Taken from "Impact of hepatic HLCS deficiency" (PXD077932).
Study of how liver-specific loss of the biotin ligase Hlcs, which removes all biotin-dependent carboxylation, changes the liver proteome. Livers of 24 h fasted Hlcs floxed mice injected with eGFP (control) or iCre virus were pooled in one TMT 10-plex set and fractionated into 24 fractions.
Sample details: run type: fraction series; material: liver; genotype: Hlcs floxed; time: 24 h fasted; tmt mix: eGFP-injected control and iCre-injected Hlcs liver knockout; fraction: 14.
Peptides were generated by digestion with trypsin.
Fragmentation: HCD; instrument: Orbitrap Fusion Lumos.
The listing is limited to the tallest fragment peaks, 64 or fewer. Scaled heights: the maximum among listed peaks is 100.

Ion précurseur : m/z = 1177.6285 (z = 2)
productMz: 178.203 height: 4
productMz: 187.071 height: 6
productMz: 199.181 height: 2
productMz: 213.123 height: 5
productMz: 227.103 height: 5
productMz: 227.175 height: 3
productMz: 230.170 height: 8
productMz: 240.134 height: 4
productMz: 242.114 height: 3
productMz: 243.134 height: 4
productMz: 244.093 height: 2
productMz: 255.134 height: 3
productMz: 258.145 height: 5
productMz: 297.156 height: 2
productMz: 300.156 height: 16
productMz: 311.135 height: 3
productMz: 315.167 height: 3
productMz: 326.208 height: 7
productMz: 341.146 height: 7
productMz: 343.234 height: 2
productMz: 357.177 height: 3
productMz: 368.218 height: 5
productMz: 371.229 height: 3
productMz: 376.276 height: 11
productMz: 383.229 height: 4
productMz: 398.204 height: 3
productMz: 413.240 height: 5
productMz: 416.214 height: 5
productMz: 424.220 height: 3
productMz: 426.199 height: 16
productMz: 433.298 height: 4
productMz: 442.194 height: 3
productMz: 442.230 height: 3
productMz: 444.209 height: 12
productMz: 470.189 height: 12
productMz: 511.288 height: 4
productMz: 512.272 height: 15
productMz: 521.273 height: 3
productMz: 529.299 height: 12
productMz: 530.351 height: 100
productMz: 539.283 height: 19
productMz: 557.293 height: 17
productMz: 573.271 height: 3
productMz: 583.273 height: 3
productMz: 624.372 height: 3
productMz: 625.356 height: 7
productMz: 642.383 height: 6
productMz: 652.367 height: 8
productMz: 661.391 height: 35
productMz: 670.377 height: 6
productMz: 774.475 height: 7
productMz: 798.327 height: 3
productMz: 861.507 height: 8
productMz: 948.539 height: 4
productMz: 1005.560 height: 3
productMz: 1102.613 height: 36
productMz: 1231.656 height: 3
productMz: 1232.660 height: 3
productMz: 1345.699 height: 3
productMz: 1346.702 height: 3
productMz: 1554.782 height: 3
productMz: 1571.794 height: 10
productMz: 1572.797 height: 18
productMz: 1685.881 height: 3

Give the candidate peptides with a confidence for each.
SGLGELILPENEPGSSIMPGK(+229.16)
Confidence: secure, 99%
Other contenders: n/a

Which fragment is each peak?
530.351: y3
1102.613: y9
661.391: y4
539.283: b6-H2O
1572.797: y13 13C
557.293: b6
426.199: b5-H2O
300.156: internal LGE
444.209: b5
470.189: internal PENE
529.299: a6
376.276: y1
1571.794: y13
230.170: tag ion
652.367: b7-H2O
861.507: y6
341.146: internal PEN
774.475: y5
187.071: internal GE
670.377: b7
642.383: a7
258.145: b3
416.214: a5
227.103: internal PE
413.240: internal LGEL
433.298: y2
948.539: y7
243.134: internal EL
240.134: b3-H2O
1005.560: y8
1346.702: y11 13C
1554.782: y13-NH3
315.167: b4
573.271: internal PGSSIM
357.177: internal GLGE
442.230: internal PGSSI
1232.660: y10 13C
1345.699: y11
1231.656: y10
242.114: internal PGS
227.175: internal LI
244.093: internal EN
199.181: internal LI-CO
297.156: b4-H2O

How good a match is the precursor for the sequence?
The m/z should be 1177.6274 in theory, so the error is +1.0 ppm.

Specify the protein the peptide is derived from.
Fumarate hydratase, mitochondrial (Fh, P97807), residues 348 to 368.

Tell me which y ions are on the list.
y1, y2, y3, y4, y5, y6, y7, y8, y9, y10, y11 and y13.

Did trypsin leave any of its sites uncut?
Zero missed sites.